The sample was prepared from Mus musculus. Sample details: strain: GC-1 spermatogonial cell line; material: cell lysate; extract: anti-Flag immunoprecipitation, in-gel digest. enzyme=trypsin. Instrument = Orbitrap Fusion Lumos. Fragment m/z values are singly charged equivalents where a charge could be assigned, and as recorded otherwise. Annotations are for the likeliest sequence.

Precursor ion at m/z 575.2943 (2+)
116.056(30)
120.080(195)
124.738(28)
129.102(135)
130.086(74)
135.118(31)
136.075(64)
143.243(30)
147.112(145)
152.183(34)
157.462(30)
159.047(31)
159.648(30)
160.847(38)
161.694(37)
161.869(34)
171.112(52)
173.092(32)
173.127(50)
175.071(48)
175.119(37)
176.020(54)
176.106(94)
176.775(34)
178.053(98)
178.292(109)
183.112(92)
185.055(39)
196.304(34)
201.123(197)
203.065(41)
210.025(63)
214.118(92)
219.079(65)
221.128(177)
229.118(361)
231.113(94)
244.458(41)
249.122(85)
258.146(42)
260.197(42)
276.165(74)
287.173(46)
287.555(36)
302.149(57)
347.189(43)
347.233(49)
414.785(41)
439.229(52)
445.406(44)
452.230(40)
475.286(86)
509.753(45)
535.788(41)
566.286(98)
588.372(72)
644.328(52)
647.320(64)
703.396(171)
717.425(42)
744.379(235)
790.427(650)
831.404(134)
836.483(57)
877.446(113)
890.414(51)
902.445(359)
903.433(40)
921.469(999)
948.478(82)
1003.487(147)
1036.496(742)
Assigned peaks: y1 +K 147.11; y3 +AE 347.19; y4 +K 475.29; y5 +L 588.37; y6 +D 703.40; y7 +S 790.43; y8 +M 921.47; y9 +D 1036.50; b2 +LD 229.12; b9 1003.49; y1-H2O 129.10; y1-NH3 130.09; y2-H2O 258.15; y8-H2O++ 452.23; y9-H2O++ 509.75; a2 201.12; precursor-H2O++ 566.29; internal-SD-CO 175.07; internal-SD-H2O 185.06; internal-SD 203.07; internal-MS 219.08
Top hit: LDMSDLKAEK
Estimated confidence: 99%
PTMs: none
Precursor error: -0.6 ppm
Backbone bonds with an ion: 8 of 9
Order taken from the database: A8-E9